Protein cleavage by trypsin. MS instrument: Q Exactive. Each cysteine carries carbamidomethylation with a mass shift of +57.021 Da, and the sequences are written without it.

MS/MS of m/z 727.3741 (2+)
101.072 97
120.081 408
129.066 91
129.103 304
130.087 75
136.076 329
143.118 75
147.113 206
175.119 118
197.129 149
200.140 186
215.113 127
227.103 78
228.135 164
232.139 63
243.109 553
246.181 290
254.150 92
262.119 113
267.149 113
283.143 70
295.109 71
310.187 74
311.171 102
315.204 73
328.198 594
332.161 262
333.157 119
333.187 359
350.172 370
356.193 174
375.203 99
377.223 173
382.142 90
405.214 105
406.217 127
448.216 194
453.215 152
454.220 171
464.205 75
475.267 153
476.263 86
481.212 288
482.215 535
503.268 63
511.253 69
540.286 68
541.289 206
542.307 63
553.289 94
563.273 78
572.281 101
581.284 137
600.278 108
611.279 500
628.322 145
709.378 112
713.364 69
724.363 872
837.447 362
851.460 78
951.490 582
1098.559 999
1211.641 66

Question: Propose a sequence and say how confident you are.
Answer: GAGGIFNIIYDTGR
ID confidence: near certain

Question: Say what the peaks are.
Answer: 101.072 = a2 | 120.081 = F immonium | 129.066 = b2 | 136.076 = Y immonium | 175.119 = y1 | 200.140 = int(NI-CO) | 215.113 = y2-NH3 | 228.135 = int(NI) | 232.139 = y2 | 243.109 = b4 | 262.119 = int(FN) | 328.198 = a5 | 333.187 = y3 | 356.193 = b5 | 375.203 = int(IFN) | 448.216 = y4 | 600.278 = b7-NH3 | 611.279 = y5 | 713.364 = b8-NH3 | 724.363 = y6 | 837.447 = y7 | 951.490 = y8 | 1098.559 = y9 | 1211.641 = y10

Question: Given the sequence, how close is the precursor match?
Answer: The calculated m/z equals 727.3753; accordingly, the error equals -1.7 ppm.

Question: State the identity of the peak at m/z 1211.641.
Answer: m/z 1211.641 is due to y10, that is, the last 10 residues (IFNIIYDTGR), charge 1+.